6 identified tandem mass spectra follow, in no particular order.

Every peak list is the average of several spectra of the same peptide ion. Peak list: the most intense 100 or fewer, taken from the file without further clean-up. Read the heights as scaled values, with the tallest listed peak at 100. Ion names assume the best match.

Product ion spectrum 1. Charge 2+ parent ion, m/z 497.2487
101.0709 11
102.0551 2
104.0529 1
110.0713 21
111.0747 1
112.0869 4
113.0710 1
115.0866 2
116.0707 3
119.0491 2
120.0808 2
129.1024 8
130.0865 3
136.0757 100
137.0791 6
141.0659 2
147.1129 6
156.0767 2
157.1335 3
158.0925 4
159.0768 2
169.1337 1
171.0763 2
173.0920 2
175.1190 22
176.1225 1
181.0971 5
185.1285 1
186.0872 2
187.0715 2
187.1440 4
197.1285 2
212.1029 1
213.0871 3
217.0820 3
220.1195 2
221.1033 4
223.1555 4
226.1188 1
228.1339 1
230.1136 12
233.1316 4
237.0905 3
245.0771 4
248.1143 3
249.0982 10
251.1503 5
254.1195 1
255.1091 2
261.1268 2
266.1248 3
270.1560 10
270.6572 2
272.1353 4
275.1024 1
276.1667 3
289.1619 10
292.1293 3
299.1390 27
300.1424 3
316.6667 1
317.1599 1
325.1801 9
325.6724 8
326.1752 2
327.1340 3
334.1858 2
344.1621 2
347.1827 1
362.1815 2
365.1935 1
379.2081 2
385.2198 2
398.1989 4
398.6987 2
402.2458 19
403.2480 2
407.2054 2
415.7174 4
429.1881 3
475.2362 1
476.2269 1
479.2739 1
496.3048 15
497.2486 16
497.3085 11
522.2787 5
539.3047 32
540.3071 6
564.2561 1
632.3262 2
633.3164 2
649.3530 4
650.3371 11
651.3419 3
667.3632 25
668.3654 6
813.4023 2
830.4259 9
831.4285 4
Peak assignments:
y1: 175.12
y2: 289.16
y3: 402.25
y4: 539.30
y4++: 270.16
y5: 667.36
y5++: 334.19
y6: 830.43
y6++: 415.72
b2: 327.13
y1-NH3: 158.09
y2-NH3: 272.14
y3-NH3: 385.22
y4-NH3: 522.28
y5-NH3: 650.34
y5-NH3++: 325.67
y6-NH3: 813.40
y6-NH3++: 407.21
b5-H2O++: 344.16
a2: 299.14
p++: 497.25
HL-CO internal: 223.16
LN internal: 228.13
HL internal: 251.15
QH internal: 266.12
YQ internal: 292.13
HLN internal: 365.19
QHL internal: 379.21
YQH internal: 429.19
Imm-Q: 101.07
Imm-H: 110.07
Imm-R-NH3: 112.09
Imm-Y: 136.08
Imm-H 13C: 111.07
Imm-Y 13C: 137.08
y1 13C: 176.12
y4++ 13C: 270.66
a2 13C: 300.14
y5-NH3++ 13C: 326.18
y3 13C: 403.25
y4 13C: 540.31
y5-NH3 13C: 651.34
y5 13C: 668.37
y6 13C: 831.43
First choice: YYQHLNR (near certain, 99%)
Order not fixed by the main ion series: none

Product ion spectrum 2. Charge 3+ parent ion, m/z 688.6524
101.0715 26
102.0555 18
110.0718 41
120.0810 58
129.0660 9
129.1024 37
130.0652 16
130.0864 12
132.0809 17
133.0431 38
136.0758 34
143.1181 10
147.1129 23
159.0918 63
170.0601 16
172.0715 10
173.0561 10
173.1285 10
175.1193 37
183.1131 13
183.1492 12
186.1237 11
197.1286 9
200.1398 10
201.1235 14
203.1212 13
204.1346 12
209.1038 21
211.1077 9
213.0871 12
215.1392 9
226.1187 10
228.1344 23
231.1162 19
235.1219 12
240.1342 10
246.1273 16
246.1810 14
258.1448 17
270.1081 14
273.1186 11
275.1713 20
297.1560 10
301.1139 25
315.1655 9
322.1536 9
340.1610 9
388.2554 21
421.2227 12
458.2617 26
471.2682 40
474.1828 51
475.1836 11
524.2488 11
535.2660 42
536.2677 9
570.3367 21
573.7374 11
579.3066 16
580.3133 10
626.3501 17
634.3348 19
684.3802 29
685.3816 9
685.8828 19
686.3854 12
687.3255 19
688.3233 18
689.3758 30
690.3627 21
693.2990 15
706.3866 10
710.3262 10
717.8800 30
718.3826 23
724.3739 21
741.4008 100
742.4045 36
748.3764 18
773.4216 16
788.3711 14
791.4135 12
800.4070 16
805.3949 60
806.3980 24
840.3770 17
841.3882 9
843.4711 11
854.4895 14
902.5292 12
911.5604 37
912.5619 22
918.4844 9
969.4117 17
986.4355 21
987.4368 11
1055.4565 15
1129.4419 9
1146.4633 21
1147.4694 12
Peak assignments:
y1: 175.12
y2: 322.15
y3: 421.22
y4: 535.27
y5: 634.33
y6: 748.38
y7: 805.39
y8: 918.48
b6: 710.33
b8: 986.44
b9: 1146.46
b9++: 573.74
y4-CH4SO: 471.27
y5-CH4SO: 570.34
y6-CH4SO: 684.38
y7-CH4SO: 741.40
y7-NH3: 788.37
y8-CH4SO: 854.49
Imm-E: 102.06
Imm-H: 110.07
Imm-F: 120.08
Imm-C(cam): 133.04
Imm-W: 159.09
y4 13C: 536.27
y6-CH4SO 13C: 685.38
y7-CH4SO 13C: 742.40
y7 13C: 806.40
b8 13C: 987.44
b9 13C: 1147.47
First choice: WGIDHTFEC[Carbamidomethyl]IGNVNVM[Oxidation]R (near certain, 99%)
Order not fixed by the main ion series: W1-T6, F7-E8

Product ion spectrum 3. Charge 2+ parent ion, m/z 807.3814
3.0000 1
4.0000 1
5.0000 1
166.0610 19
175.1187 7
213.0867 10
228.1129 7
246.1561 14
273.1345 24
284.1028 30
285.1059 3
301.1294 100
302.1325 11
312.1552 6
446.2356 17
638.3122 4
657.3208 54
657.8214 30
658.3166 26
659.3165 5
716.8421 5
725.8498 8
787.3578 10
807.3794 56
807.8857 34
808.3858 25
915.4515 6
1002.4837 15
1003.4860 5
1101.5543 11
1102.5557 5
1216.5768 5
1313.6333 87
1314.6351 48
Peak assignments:
y1: 175.12
y2: 246.16
y4: 446.24
y7: 787.36
y8: 915.45
y9: 1002.48
y10: 1101.55
y11: 1216.58
y12: 1313.63
y12++: 657.32
y13++: 725.85
b2: 301.13
y13-H2O++: 716.84
a2: 273.13
p++: 807.38
PD internal: 213.09
DVS internal: 302.13
PDV internal: 312.16
y12++ 13C: 657.82
y12++ 13C2: 658.32
p++ 13C: 807.89
p++ 13C2: 808.39
y9 13C: 1003.49
y10 13C: 1102.56
y12 13C: 1314.64
First choice: YHPDVSKEPDAEAR (near certain, 99%)
Order not fixed by the main ion series: E8-D10, A11-E12

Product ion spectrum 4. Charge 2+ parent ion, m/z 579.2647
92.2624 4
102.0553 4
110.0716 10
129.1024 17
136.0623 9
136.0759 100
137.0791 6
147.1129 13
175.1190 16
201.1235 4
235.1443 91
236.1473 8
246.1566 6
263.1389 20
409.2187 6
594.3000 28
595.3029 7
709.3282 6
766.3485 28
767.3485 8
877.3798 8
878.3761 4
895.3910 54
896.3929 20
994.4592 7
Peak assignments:
y1: 175.12
y2: 246.16
y3: 409.22
y5: 594.30
y6: 709.33
y7: 766.35
y8: 895.39
y9: 994.46
b2: 263.14
y8-H2O: 877.38
a2: 235.14
Imm-E: 102.06
Imm-Y: 136.08
Imm-Y 13C: 137.08
a2 13C: 236.15
y5 13C: 595.30
y7 13C: 767.35
y8-H2O 13C: 878.38
y8 13C: 896.39
First choice: YVEGDGQYAR (near certain, 99%)
Order not fixed by the main ion series: G6-Q7

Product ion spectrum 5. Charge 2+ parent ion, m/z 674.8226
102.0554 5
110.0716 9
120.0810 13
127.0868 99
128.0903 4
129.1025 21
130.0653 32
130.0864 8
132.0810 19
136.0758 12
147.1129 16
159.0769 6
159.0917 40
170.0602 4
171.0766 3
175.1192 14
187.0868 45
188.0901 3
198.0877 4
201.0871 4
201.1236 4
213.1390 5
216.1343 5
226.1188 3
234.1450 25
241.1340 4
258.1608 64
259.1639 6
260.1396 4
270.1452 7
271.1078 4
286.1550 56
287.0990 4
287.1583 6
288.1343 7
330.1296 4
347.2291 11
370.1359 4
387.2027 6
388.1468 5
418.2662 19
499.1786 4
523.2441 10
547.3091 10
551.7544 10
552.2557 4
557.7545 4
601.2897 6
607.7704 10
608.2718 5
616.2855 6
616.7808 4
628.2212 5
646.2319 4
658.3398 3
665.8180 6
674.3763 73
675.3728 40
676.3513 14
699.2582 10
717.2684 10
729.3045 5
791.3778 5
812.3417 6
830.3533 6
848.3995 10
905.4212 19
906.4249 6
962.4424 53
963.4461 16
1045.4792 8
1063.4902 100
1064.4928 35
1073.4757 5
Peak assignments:
y1: 147.11
y2: 234.15
y3: 347.23
y4: 418.27
y5: 547.31
y7: 791.38
y8: 848.40
y9: 905.42
y10: 962.44
y11: 1063.49
b2: 286.16
b3: 387.20
y1-H2O: 129.10
y1-NH3: 130.09
y2-H2O: 216.13
y6-H2O: 658.34
y11-H2O: 1045.48
y11-H2O++: 523.24
y12-H2O++: 616.29
a2: 258.16
p-H2O++: 665.82
TG internal: 159.08
EA internal: 201.09
LS internal: 201.12
WT-CO internal: 260.14
GGGD internal: 287.10
WT internal: 288.13
EEA internal: 330.13
Imm-E: 102.06
Imm-W: 159.09
a2 13C: 259.16
b2 13C: 287.16
y12-H2O++ 13C: 616.78
y9 13C: 906.42
y10 13C: 963.45
y11 13C: 1064.49
First choice: VWTGGGDEEALSK (near certain, 99%)
Order not fixed by the main ion series: V1-W2, D7-E8

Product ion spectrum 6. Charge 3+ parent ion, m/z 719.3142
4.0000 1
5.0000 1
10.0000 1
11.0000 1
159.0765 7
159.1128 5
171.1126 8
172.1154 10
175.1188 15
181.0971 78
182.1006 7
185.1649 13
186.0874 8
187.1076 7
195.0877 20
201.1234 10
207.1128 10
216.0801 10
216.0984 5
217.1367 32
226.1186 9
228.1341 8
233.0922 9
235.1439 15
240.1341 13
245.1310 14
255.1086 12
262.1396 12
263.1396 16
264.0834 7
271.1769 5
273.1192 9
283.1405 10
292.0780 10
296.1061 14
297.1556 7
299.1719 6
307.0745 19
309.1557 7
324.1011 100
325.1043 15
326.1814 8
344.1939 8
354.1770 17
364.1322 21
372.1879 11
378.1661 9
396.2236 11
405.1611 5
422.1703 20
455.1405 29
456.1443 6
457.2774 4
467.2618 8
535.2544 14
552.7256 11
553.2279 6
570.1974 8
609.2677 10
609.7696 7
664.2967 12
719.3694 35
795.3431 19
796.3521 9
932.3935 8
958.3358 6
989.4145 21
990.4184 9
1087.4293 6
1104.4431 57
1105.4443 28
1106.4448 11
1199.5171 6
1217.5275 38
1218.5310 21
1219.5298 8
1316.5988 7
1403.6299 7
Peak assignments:
y2: 262.14
y3: 422.17
y4: 535.25
y5: 664.30
y6: 795.34
y7: 932.39
y8: 989.41
y9: 1104.44
y9++: 552.73
y10: 1217.53
y10++: 609.27
y11: 1316.60
y12: 1403.63
b2: 324.10
b3: 455.14
y10-H2O: 1199.52
a2: 296.11
AS internal: 159.08
SV-CO internal: 159.11
IG internal: 171.11
GGA internal: 186.09
SV internal: 187.11
GH internal: 195.09
GAS internal: 216.10
MI-CO internal: 217.14
IGG internal: 228.13
MI internal: 245.13
C[Carbamidomethyl]M-CO internal: 264.08
GGAS internal: 273.12
C[Carbamidomethyl]M internal: 292.08
IGGA internal: 299.17
C[Carbamidomethyl]MI internal: 405.16
b2 13C: 325.10
b3 13C: 456.14
y9++ 13C: 553.23
y10++ 13C: 609.77
y6 13C: 796.35
y8 13C: 990.42
y9 13C: 1105.44
y9 13C2: 1106.44
y10 13C: 1218.53
y10 13C2: 1219.53
First choice: YC[Carbamidomethyl]MIGGASVIN[Deamidated]GHMEIC[Carbamidomethyl]DK (near certain, 99%)
Order not fixed by the main ion series: Y1-C2, I4-A7, D18-K19

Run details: The sample originates from Escherichia coli. The experiment used HCD for fragmentation.